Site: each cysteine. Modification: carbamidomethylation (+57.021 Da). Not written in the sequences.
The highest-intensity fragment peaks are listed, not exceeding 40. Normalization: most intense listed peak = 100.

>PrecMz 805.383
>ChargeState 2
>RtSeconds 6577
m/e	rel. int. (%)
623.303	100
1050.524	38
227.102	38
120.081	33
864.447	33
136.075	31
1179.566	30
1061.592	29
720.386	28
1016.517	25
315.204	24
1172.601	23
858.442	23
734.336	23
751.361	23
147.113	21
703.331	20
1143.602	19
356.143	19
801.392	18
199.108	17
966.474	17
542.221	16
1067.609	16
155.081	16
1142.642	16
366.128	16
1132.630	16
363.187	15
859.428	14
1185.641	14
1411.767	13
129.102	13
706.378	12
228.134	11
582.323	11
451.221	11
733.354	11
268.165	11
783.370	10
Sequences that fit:
1) FGPEEWLQPYTDK, probability 0.99
Modifications: none; Calculated mass: 1608.7460 Da; Order not fixed by the main ion series: F1-G2, P3-E4, P9-Y10, T11-D12
Fragment ions: imm F at 120.08, y1-H2O at 129.10, imm Y at 136.08, y1 at 147.11, int. GP at 155.08, int. PE-CO at 199.11, int. PE at 227.10, int. PEE at 356.14, y3 at 363.19, b5-H2O at 542.22, y5 at 623.30, y11^2 at 703.33, y6-H2O at 733.35, y6-NH3 at 734.34, y6 at 751.36, int. PEEWLQ at 783.37, y7 at 864.45, y8 at 1050.52, y9 at 1179.57
Likely also present: AVPGIGVSAPDFNLPR (2+, m/z 805.44): b3 at 268.17, y7 at 858.44, y9 at 1016.52, y11 at 1172.60

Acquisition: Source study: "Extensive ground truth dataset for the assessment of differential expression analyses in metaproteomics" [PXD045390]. The peptides come from proteins digested with trypsin. Spectra from Orbitrap Exploris 480, fragmentation method HCD.